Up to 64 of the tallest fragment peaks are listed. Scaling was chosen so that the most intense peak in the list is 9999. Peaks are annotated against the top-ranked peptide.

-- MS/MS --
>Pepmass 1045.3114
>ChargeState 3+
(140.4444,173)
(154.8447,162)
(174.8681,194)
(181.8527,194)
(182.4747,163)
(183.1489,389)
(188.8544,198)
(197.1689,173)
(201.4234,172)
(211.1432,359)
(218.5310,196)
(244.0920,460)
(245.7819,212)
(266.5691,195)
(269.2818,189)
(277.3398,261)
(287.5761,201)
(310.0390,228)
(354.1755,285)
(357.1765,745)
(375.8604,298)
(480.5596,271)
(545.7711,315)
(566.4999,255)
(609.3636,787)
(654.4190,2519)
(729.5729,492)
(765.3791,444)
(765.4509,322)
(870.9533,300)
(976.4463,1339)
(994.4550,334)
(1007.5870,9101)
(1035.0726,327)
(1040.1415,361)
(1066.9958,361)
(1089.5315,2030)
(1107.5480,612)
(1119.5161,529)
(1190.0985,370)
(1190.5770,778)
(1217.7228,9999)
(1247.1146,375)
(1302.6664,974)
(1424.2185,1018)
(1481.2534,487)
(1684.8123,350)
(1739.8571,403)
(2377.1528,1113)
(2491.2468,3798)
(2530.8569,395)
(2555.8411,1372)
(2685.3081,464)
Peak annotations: no ion series assigned
Best candidate: no reliable match
Precursor neutral mass: 3132.912 Da

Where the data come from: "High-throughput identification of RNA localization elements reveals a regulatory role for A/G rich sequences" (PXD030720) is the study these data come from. Source organism: Mus musculus. Sample details: material: RNA pull-down eluate from differentiated neuronal cell lysate; extract: desthiobiotinylated RNA affinity purification. Enzyme: trypsin. Data were collected on Q Exactive HF. The software merged each recognised isotope cluster into one peak at charge 1.